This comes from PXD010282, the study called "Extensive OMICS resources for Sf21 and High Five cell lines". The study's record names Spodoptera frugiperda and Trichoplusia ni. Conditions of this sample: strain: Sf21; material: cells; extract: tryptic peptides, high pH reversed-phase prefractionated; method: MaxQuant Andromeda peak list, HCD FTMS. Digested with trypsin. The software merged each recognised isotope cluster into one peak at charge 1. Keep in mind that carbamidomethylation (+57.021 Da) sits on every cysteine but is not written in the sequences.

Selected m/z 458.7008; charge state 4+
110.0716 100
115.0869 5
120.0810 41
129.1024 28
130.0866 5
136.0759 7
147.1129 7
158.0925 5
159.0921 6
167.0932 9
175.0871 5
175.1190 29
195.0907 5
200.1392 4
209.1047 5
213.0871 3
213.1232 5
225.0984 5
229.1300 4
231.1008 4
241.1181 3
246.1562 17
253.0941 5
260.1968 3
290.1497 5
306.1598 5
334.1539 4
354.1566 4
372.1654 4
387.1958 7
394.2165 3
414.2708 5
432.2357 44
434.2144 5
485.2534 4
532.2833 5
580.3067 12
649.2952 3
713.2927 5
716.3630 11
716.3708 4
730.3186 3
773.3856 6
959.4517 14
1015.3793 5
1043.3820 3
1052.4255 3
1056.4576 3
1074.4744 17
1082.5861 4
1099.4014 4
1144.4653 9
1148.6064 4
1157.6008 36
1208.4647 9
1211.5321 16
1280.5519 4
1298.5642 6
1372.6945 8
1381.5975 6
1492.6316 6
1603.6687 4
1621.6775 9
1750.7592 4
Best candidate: KEEM[Oxidation]SHDGEGHFWAR (99%)
Modifications: oxidation on M4
Calculated mass: 1830.7744 Da
Intensity explained: 59%
Labelled peaks:
ion	m/z
imm(H)	110.07
imm(F)	120.08
y1-NH3	158.09
imm(W)	159.09
y1	175.12
int. SH	225.10
y2-NH3	229.13
b2-NH3	241.12
y2	246.16
int. HD	253.09
int. FW-CO	306.16
int. FW	334.15
y6²⁺	387.20
y3	432.24
y5	716.36
y6	773.39
y8	959.45
b10-CH4SO	1052.43
y9-H2O	1056.46
y9	1074.47
b10-NH3	1099.40
y10	1211.53
y11-H2O	1280.55
y11	1298.56
y12-CH4SO	1381.60